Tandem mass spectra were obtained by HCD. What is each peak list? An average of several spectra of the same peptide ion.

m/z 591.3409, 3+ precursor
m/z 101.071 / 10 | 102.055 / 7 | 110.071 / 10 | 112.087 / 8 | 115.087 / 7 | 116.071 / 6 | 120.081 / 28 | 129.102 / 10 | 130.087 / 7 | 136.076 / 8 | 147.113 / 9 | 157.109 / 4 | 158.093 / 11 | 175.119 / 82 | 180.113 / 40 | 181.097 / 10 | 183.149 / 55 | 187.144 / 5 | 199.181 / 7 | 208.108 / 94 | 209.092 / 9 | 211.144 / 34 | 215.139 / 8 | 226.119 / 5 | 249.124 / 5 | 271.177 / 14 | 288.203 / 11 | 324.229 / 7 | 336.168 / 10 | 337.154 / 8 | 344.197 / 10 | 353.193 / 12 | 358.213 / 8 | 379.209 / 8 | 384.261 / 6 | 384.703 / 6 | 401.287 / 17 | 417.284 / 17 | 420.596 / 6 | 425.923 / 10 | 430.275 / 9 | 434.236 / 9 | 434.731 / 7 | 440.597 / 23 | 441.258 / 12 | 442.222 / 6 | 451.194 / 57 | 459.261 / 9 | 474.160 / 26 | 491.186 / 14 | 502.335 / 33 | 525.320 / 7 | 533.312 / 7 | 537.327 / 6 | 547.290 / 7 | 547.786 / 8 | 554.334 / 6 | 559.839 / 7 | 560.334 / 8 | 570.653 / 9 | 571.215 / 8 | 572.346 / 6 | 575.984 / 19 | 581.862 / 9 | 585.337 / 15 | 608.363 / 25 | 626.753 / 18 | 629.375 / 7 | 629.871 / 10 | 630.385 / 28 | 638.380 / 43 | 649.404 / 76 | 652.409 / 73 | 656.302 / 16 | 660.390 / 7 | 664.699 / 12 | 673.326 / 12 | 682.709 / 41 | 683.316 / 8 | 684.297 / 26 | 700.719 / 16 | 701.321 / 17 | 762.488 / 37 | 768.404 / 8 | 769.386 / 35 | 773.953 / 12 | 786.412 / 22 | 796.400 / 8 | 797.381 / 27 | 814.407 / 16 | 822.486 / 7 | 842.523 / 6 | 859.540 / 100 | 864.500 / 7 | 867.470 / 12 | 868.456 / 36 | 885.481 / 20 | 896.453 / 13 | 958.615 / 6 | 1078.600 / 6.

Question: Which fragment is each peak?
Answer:
175.119 y(1) +R
288.203 y(2) +I
401.287 y(3) +L
502.335 y(4) +T
649.404 y(5) +F
762.488 y(6) +L
859.540 y(7) +P
430.275 y(7) 2+
958.615 y(8) +V
773.953 y(13) 2+
822.486 y(14) 2+ +P
226.119 b(2) +QP
491.186 b(4) +QD[Cation:Na]
701.321 b(6) +PL
814.407 b(7) +L
157.109 y(1)-H2O
158.093 y(1)-NH3
271.177 y(2)-NH3
384.261 y(3)-NH3
208.108 b(2)-H2O
209.092 b(2)-NH3
336.168 b(3)-H2O
337.154 b(3)-NH3
474.160 b(4)-NH3
571.215 b(5)-NH3
683.316 b(6)-H2O
684.297 b(6)-NH3
796.400 b(7)-H2O
797.381 b(7)-NH3
896.453 b(8)-NH3
101.071 a(1)
673.326 a(6)
786.412 a(7)
585.337 precursor-H2O 3+
183.149 internal PL-CO
187.144 internal TL-CO
211.144 internal PL
215.139 internal TL
249.124 internal FT
324.229 internal PLL
358.213 internal PLF
459.261 internal PLFT
572.346 internal PLFTL
112.087 immonium R-NH3
120.081 immonium F

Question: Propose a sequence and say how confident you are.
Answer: QPQDPLLVPLFTLIR and a sodium ion in place of a proton (+21.982 Da), position not fixed by the fragments, 99%

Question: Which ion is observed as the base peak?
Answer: The peak at m/z 859.540 comes from y(7), that is, the last 7 residues (PLFTLIR), charge 1+.

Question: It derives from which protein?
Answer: Chaperone protein YcdY (ycdY, P75915), residues 18 to 32.

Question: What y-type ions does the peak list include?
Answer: y1, y2, y3, y4, y5, y6, y7, y8, y13 and y14.

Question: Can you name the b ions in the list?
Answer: b2, b4, b6 and b7.